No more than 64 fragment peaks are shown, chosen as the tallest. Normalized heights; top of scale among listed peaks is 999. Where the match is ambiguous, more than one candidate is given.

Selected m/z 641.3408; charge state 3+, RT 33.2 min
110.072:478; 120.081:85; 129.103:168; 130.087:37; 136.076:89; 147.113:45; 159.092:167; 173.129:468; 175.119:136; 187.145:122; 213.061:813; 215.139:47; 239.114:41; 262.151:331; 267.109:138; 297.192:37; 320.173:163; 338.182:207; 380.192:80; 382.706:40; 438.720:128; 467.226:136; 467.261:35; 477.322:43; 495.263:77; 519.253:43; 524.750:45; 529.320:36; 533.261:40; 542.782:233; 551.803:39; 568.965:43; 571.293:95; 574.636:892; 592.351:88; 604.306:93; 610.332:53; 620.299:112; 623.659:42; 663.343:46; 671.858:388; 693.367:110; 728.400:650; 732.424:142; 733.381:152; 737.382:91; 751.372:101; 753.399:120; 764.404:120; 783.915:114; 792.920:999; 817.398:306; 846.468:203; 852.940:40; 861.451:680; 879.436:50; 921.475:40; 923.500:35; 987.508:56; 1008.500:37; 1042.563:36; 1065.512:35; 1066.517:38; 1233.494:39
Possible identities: {"SIHEIPRQDILTQESR": "confident"}
Formula: C81H136N26O28
Precursor mass error: -0.6 ppm
Backbone bonds with an ion: 10 of 15
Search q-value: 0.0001
Protein: Nuclear receptor corepressor 1 (NCOR1, O75376)
Residues: 1350-1365
Species: Homo sapiens
Precursor neutral mass: 1921.001 Da
Order not shown by the fragments: S1-I2, P6-D9, Q13-E14
Annotated peaks: imm(H) (110.072), a2 (173.129), y1 (175.119), int. LT-CO (187.145), int. LT (215.139), int. HE-CO (239.114), y2 (262.151), int. HE (267.109), b3-H2O (320.173), b3 (338.182), int. IHE (380.192), b4 (467.226), y4 (519.253), y14 3+ (574.636), int. PRQDI (610.332), y5 (620.299), y11-NH3 2+ (663.343), y11 2+ (671.858), y12 2+ (728.400), y6 (733.381), y13-H2O 2+ (783.915), y13 2+ (792.920), y7 (846.468), y14-NH3 2+ (852.940), y14 2+ (861.451)

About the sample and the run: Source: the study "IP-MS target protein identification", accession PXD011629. Sample conditions: material: SDS-PAGE gel band of immunoprecipitate; treatment: immunoprecipitation with monoclonal antibody; extract: antibody pull-down, in-gel digest. Protein digestion was performed with trypsin. Method used for fragmentation: HCD.